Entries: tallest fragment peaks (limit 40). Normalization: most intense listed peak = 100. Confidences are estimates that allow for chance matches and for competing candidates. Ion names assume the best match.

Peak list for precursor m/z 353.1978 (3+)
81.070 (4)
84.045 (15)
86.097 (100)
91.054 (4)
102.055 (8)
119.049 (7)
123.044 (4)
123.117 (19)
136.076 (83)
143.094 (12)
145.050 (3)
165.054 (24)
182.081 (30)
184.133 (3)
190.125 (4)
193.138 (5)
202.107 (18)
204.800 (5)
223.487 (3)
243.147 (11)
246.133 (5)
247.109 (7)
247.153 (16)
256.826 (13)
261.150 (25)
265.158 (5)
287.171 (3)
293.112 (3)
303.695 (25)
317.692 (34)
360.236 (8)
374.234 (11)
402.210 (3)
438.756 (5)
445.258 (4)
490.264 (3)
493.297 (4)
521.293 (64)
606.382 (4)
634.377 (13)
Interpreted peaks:
86.097,L/I immonium
136.076,Y immonium
521.293,b5
317.692,b6 2+
182.081,y1
261.150,b5 2+
84.045,E-H2O immonium
634.377,b6
374.234,b7 2+
102.055,E immonium
438.756,b8 2+
606.382,a6
493.297,a5
293.112,y2-H2O
Peptide: GRLGHILEY (prob. 95%)
Chemical formula: C48H76N14O13; Matched intensity: 64%; Protein's organism: Homo sapiens

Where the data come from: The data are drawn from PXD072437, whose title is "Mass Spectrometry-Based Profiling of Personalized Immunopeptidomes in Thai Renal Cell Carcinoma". The sample analysed here came from Homo sapiens. Immunopeptidomes of renal cell carcinoma tumours from 13 patients were profiled to find tumour-specific HLA class I ligands and neoantigens. Patient exome sequencing gave personalised protein databases. Peptides were identified by database search and de novo sequencing, and each tumour's peptides were fractionated and run as a fraction series. Undigested sample; no protease applied. Instrument: Q Exactive HF.